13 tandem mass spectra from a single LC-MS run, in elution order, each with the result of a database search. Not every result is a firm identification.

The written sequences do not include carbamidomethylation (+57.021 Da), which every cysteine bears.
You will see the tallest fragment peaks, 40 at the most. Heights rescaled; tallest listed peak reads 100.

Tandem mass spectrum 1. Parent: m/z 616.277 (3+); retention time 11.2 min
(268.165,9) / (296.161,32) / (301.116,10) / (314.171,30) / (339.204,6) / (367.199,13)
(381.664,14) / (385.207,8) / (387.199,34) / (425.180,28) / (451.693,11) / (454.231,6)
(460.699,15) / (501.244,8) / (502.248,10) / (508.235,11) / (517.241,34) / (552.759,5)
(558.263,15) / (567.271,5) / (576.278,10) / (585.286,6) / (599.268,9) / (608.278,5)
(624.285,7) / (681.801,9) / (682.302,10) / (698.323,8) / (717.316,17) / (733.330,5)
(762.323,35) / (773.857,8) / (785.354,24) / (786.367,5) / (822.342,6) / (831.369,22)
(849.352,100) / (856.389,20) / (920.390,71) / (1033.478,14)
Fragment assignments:
y9 2+ 502.25
y11 2+ +ED 624.29
y12 2+ +D 681.80
y13 2+ +A 717.32
y14 2+ +L 773.86
y15 2+ +D 831.37
b3 +GQD 301.12
y12 2+ iso1 682.30
First choice: GQDLADEDGN(deam)GNRTEVR, likely, 65% or GQDLADEDGNGN(deam)RTEVR, long shot, 15% or none of these, long shot, 20%

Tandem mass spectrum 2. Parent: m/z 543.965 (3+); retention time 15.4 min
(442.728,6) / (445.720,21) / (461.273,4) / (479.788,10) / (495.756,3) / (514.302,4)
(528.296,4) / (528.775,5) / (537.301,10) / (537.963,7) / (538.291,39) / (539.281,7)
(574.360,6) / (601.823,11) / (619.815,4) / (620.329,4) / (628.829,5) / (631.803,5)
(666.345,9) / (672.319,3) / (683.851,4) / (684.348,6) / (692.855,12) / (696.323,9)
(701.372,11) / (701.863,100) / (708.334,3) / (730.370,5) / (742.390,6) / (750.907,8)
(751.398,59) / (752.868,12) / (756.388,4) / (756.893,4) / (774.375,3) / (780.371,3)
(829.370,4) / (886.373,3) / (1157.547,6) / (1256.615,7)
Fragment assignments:
y4 461.27
y5 +I 574.36
y8 2+ +RLD 479.79
y9 2+ +N(deam) 537.30
y10 2+ +E 601.82
y11 2+ +E 666.35
y12 2+ +A 701.86
y13 2+ +V 751.40
b6 672.32
b9 2+ +RLD 528.78
b11 2+ +IS 628.83
b12 2+ +Q 692.86
b13 2+ +V 742.39
y9-H2O 2+ 528.30
b5-H2O 539.28
b11-H2O 2+ 619.82
b12-H2O 2+ 683.85
b12-NH3 2+ 684.35
p-H2O 3+ 537.96
p-NH3 3+ 538.29
First choice: KVAEEN(deam)RLDISQVK, near certain, 99%
PTMs: deamidation on N6 | Monoisotopic mass: 1628.8733 Da | Bonds covered: 11 of 13

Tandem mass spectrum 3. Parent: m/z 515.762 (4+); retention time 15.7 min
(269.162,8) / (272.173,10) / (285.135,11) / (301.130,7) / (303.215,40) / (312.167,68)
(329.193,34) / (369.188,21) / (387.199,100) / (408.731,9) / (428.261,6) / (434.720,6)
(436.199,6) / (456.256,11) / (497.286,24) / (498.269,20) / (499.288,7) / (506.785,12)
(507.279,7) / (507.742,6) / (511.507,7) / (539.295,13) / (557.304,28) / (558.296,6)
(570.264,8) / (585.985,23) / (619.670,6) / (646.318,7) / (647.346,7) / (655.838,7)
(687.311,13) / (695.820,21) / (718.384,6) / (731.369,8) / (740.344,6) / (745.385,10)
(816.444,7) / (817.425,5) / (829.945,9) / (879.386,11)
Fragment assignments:
y7 879.39
y12 2+ 695.82
b4 456.26
b5 +T 557.30
b12 2+ 655.84
y5-NH3 570.26
y12-NH3 2+ 687.31
b5-H2O 539.30
a4 428.26
p-NH3 4+ 511.51
First choice: ERGITISTSHVEYQT(-h2o)SNR, long shot, 25% or ERGITISTSHVEYQTS(-h2o)NR, long shot, 15% or none of these, toss-up, 60%

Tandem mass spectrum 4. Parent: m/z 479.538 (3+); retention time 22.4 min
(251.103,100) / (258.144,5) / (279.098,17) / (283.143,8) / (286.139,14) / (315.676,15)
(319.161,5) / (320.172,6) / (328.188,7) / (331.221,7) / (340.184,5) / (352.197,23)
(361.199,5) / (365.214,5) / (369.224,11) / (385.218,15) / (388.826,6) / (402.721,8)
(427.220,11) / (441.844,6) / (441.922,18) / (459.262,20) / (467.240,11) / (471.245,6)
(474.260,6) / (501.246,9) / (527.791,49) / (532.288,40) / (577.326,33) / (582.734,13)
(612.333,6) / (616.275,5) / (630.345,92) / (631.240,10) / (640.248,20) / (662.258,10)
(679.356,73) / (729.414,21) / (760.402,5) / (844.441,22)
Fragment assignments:
y3 +YYR 501.25
y4 +D 616.28
y10 2+ 662.26
y10 3+ 441.84
b4 427.22
y2-H2O 320.17
First choice: IDTPNELDYYR and a calcium ion in place of two protons (+37.947 Da), position not fixed by the fragments, toss-up, 40% or none of these, toss-up, 60%

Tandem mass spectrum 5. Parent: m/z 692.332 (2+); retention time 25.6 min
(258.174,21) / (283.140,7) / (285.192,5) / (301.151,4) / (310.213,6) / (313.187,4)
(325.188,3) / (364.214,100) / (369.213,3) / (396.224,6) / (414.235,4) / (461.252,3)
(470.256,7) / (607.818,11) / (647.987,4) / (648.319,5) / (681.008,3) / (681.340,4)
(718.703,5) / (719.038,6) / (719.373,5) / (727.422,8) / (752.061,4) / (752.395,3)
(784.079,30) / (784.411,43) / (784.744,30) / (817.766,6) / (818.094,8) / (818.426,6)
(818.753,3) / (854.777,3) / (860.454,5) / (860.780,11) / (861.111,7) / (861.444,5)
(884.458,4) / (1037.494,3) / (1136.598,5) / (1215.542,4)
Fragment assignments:
y9 1037.49
First choice: FAGASSDMLDTIR, toss-up, 60% or none of these, toss-up, 40%

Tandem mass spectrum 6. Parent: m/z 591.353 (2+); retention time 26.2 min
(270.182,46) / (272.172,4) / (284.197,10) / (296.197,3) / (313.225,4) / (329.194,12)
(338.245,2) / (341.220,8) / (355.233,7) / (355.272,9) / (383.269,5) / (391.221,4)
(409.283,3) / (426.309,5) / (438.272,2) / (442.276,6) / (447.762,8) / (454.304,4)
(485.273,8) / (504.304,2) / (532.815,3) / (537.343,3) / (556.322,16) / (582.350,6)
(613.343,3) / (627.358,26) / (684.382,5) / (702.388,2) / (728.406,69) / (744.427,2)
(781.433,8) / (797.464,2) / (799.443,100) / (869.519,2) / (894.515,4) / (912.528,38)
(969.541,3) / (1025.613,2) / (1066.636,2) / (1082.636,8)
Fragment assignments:
y2 +RP 272.17
y3 +G 329.19
y4 +I 442.28
y5 +N 556.32
y6 +A 627.36
y7 +T 728.41
y8 +A 799.44
y9 +L 912.53
y10 +L 1025.61
y11 +G 1082.64
b3 +VGL 270.18
b4 +L 383.27
b5 +A 454.30
b11 1066.64
y8-H2O 781.43
y8-H2O 2+ 391.22
y9-H2O 894.52
y9-H2O 2+ 447.76
y10-H2O 2+ 504.30
y11-H2O 2+ 532.82
b6-H2O 537.34
a4 355.27
a5 426.31
p-H2O 2+ 582.35
int(GLL) 284.20
int(GLLA) 355.23
First choice: VGLLATANIGRP, near certain, 99%
PTMs: none | Monoisotopic mass: 1180.6928 Da | Bonds covered: 11 of 11

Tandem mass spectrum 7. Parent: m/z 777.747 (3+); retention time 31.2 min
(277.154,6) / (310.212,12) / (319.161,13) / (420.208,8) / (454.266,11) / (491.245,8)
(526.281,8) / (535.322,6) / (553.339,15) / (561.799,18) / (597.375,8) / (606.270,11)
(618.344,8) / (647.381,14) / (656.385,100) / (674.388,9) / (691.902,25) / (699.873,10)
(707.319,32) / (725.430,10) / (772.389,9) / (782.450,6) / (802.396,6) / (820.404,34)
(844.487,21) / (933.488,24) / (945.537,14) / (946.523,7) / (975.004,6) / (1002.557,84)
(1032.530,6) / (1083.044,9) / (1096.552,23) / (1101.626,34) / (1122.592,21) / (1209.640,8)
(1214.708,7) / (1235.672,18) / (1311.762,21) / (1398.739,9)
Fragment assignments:
y3 +N(deam)GK 319.16
y4 +T 420.21
y5 +A 491.25
y6 +D 606.27
y7 +T 707.32
y8 +L 820.40
y9 +L 933.49
y10 +Y 1096.55
y11 +L 1209.64
b5 597.38
b6 +Q 725.43
b7 +G 782.45
b10 2+ +PDG 526.28
b11 +A 1122.59
b11 2+ 561.80
b12 +L 1235.67
b12 2+ 618.34
b13 +Y 1398.74
b13 2+ 699.87
y8-H2O 802.40
int(LY) 277.15
First choice: IREVVQGPDGALYLLTDATN(deam)GK, very likely, 95%
PTMs: deamidation on N20 | Monoisotopic mass: 2330.2118 Da | Bonds covered: 13 of 21

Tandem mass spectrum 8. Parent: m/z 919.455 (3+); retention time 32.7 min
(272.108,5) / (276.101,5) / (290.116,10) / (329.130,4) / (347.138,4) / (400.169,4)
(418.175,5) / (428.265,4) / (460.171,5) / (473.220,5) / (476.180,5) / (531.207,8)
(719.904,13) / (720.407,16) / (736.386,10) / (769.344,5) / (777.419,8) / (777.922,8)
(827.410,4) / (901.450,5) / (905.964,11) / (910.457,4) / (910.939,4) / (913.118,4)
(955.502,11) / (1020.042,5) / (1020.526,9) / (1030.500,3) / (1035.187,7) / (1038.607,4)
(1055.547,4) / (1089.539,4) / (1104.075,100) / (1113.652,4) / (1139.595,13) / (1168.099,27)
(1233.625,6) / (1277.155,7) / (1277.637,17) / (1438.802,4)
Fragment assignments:
y9 1113.65
y12 +PLD 1438.80
y12 2+ 719.90
y13 2+ +D 777.42
y16 2+ +AAD 905.96
y17 2+ +V 955.50
y18 2+ +E 1020.04
y19 2+ +A 1055.55
y20 2+ +P 1104.08
y21 2+ +A 1139.60
y22 2+ +G 1168.10
y23 2+ +M 1233.63
y24 2+ +S 1277.16
b3 +MAS 290.12
y7-NH3 827.41
b3-H2O 272.11
b5-H2O 460.17
b6-H2O 531.21
p-H2O 3+ 913.12
int(SMG) 276.10
int(ASMG) 347.14
y12 2+ iso1 720.41
y13 2+ iso1 777.92
First choice: MASMGAPAEVAADDPLDRLELEAQVR selected as M+1, very likely, 90%
PTMs: none | Monoisotopic mass: 2754.3317 Da | Bonds covered: 12 of 25

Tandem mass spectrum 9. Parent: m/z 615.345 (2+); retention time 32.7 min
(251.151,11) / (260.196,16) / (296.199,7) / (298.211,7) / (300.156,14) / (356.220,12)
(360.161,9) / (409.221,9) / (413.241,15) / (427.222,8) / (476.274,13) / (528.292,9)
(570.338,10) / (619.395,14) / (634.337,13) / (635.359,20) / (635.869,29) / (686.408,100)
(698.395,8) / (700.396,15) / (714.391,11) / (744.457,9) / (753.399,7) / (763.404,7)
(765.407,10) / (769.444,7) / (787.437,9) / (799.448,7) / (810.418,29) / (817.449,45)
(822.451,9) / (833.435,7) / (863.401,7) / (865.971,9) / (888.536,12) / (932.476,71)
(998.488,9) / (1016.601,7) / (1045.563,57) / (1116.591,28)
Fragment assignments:
y2 +LK 260.20
y4 +SE 476.27
y6 +PL 686.41
y7 +M 817.45
y7 2+ 409.22
y8 +D 932.48
y9 +L 1045.56
y10 +A 1116.59
b3 +LAL 298.21
b4 +D 413.24
y7-H2O 799.45
int(ALD) 300.16
int(LDM) 360.16
First choice: LALDMPLSELK, near certain, 99%
PTMs: none | Monoisotopic mass: 1228.6737 Da | Bonds covered: 7 of 10

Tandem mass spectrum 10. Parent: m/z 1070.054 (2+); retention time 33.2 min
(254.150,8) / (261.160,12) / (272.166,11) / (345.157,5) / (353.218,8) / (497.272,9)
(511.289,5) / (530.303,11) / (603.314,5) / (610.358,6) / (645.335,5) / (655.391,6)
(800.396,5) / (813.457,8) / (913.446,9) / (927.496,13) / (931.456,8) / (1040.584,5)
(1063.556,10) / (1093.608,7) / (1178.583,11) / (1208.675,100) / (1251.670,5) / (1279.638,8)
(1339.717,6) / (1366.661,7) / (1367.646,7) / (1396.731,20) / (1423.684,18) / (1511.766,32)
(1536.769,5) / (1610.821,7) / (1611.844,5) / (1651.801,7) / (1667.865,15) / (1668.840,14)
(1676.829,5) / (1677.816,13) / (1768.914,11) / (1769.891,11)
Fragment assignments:
y5 530.30
y6 +D 645.34
y10 1063.56
y11 +N(deam) 1178.58
y12 +T 1279.64
y13 +S 1366.66
y14 +G 1423.68
y15 +L 1536.77
y16 +D 1651.80
b2 +FL 261.16
b5 +VQD 603.31
y18-NH3 2+ 931.46
First choice: FLVQDLGSTN(deam)GTFLDGAQVR, very likely, 85% or none of these, long shot, 15%
PTMs: deamidation on N10 | Monoisotopic mass: 2138.0644 Da | Bonds covered: 10 of 19

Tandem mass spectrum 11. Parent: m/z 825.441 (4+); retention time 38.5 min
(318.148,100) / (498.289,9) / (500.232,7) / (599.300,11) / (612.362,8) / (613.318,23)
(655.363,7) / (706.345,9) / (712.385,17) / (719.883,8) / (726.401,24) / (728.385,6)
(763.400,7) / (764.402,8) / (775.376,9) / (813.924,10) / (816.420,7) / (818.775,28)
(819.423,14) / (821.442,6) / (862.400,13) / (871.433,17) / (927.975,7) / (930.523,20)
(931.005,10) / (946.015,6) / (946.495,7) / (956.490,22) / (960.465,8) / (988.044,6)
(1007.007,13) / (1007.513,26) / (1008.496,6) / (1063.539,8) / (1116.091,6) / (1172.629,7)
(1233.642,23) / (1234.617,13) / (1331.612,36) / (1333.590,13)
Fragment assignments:
y6 706.35
y7 +L 819.42
y8 +H 956.49
y14 2+ 719.88
y15 2+ +S 763.40
y16 2+ +T 813.92
y17 2+ +D 871.43
y18 2+ +L 927.98
y20 2+ +TG 1007.01
y21 2+ +L 1063.54
y31 4+ 764.40
b6 612.36
b8 +GG 726.40
b12 1172.63
y20 2+ iso1 1007.51
First choice: DKLAALGGTPFTLTGLDTSGLAAGLHLPVSEM(ox)K selected as M+1, very likely, 90%
PTMs: oxidation on M32 | Monoisotopic mass: 3296.7326 Da | Bonds covered: 13 of 32

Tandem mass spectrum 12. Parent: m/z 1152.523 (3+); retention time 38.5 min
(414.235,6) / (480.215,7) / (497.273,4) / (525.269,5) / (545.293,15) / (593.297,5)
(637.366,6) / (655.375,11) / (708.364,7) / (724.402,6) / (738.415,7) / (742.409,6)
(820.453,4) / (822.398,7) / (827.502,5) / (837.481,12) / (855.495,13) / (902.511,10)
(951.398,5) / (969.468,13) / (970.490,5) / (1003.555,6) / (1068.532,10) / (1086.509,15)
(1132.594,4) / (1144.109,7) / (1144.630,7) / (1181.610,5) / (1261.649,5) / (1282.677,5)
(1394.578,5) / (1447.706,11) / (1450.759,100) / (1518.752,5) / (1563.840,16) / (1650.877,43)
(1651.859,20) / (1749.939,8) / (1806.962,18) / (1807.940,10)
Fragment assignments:
y4 480.22
y5 +I 593.30
y8 +PLV 902.51
y9 +T 1003.56
y10 +E 1132.59
y11 +E 1261.65
y13 +GE 1447.71
y14 +A 1518.75
b8 951.40
b13 1394.58
First choice: EEGYNCVVAN(deam)GAEMALDLAGEEETPLVISDMK, very likely, 85% or none of these, long shot, 15%
PTMs: deamidation on N10 | Monoisotopic mass: 3454.5466 Da | Bonds covered: 10 of 31

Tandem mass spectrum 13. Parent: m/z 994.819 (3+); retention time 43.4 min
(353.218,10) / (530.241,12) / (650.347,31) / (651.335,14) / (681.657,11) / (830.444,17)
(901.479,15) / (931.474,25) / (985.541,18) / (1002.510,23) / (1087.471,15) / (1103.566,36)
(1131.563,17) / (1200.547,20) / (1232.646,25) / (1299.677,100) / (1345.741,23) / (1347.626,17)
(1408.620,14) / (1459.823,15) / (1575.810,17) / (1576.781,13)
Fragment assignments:
y8 931.47
y9 +A 1002.51
y10 +T 1103.57
y12 +PV 1299.68
y12 2+ 650.35
b5 530.24
b10-H2O 1087.47
b11-H2O 1200.55
First choice: SLAEEIEDMSIEFSTPVTADEVAQLEK selected as M+1, toss-up, 60% or none of these, toss-up, 40%

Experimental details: Taxon: Myxococcus xanthus DK 1622. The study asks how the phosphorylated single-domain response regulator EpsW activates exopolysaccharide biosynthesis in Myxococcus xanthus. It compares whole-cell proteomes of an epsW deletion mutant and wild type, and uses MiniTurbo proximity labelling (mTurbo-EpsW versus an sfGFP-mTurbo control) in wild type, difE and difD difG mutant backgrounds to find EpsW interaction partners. Experimental condition: strain: DK1622 background; material: cells. The protease used was trypsin. Acquired on Orbitrap Exploris 480 with HCD.